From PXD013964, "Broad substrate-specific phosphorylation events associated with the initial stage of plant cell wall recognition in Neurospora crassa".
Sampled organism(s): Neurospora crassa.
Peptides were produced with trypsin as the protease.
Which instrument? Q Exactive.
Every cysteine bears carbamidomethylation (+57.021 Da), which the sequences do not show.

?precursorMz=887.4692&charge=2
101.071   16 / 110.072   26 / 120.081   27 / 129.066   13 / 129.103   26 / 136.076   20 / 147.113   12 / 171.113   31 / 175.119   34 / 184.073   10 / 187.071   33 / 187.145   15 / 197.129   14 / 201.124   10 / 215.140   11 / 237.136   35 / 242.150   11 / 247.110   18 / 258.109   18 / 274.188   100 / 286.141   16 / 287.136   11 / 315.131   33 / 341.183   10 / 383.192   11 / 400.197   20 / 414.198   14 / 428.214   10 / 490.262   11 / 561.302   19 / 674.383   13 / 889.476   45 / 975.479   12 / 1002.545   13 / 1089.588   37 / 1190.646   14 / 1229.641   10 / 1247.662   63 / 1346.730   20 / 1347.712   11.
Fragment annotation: [(175.119, "y1"), (274.188, "y2"), (490.262, "y4"), (561.302, "y5"), (674.383, "y6"), (889.476, "y8"), (1089.588, "y10"), (1190.646, "y11"), (1247.662, "y12"), (1346.730, "y13"), (171.113, "b2"), (242.150, "b3"), (428.214, "b5"), (1229.641, "y12-H2O"), (129.066, "int. GA"), (187.071, "int. GE"), (201.124, "int. SI"), (258.109, "int. AGE"), (286.141, "int. GEV"), (315.131, "int. GAGE"), (101.071, "imm Q")]
Match: IGAGEVGTSISQLATDVR
Conf.: near certain, 99%
Mods: none
Elemental formula: C74H128N22O28
Calculated monoisotopic mass: 1772.9268 Da
Error: -1.7 ppm
Matched intensity: 64%
Protein: Ribosome biogenesis protein Ssf2 (NCU04503, Q7RY60)
Precursor neutral mass: 1772.924 Da